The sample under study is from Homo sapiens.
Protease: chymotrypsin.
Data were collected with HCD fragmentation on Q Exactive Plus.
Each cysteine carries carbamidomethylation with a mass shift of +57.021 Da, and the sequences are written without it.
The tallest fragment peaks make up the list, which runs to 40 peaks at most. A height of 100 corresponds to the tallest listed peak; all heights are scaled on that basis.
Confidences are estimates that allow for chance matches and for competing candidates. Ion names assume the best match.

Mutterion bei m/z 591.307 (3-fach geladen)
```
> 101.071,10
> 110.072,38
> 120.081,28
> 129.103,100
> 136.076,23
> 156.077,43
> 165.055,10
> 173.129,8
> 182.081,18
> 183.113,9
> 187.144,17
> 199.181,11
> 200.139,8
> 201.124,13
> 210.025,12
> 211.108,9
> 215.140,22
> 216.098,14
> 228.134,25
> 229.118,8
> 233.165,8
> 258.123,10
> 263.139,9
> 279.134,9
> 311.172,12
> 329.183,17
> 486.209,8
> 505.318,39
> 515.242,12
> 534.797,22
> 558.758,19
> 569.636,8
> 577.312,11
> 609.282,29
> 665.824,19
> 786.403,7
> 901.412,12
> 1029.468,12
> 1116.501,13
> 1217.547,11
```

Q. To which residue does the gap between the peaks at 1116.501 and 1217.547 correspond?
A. With a residue mass of 101.048, threonine (T) matches the gap of 101.046.

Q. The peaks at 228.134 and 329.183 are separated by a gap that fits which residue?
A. The distance between the peaks is 101.049, which fits the residue mass of threonine (T), 101.048.

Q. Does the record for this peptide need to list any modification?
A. The answer is no.

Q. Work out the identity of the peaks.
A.
110.072,imm. H
156.077,y1
187.144,internal TL-CO
200.139,a2
211.108,b2-NH3
215.140,internal TL
216.098,internal NT
228.134,b2
311.172,b3-H2O
329.183,b3
486.209,y4
515.242,y10++
558.758,y11++
609.282,y12++
665.824,y13++
786.403,y7
901.412,y8
1029.468,y10
1116.501,y11
1217.547,y12

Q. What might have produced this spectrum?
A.
1) INTLITSGADTAKCGIH, 99%

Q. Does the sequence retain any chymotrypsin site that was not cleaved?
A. The missed-cleavage count is 1, with no cut after L4.

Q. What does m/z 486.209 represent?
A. m/z 486.209: y4, the last 4 residues (CGIH), charge 1+.

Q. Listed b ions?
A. b2 and b3.

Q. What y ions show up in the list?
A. y1, y4, y7, y8, y10, y11, y12 and y13.